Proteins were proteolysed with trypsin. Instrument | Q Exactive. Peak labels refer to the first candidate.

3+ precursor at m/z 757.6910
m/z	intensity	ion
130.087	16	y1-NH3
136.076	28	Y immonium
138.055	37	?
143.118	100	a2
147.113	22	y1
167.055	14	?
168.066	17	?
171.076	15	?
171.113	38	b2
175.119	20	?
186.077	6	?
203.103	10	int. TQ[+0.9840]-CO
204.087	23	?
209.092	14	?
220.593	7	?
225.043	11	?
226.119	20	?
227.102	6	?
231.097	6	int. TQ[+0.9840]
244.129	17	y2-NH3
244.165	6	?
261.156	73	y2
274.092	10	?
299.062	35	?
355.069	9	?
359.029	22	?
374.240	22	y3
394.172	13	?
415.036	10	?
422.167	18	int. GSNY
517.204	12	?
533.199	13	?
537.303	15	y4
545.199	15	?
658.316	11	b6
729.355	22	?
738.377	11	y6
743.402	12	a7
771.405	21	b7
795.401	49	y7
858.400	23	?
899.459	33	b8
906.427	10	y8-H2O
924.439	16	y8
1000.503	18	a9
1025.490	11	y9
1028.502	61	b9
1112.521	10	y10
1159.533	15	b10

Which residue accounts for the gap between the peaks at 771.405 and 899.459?
Peak-to-peak difference 128.054; matches glutamine (Q), residue mass 128.059.

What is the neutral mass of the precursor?
M = (m/z − 1.00728) × 3 = 2270.051 Da.

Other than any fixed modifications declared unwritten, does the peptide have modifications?
Reportable modification: yes; deamidation on Q13.

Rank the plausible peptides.
AVSDRELQEMSTQ[+0.9840]GSNYINK 99%

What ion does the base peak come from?
That's a2 at m/z 143.118, in other words the first 2 residues (AV), charge 1+, minus CO.

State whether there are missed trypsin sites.
Count: 1. Location: after R5.

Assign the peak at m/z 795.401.
At m/z 795.401 the ion is y7, which denotes the last 7 residues (GSNYINK), charge 1+.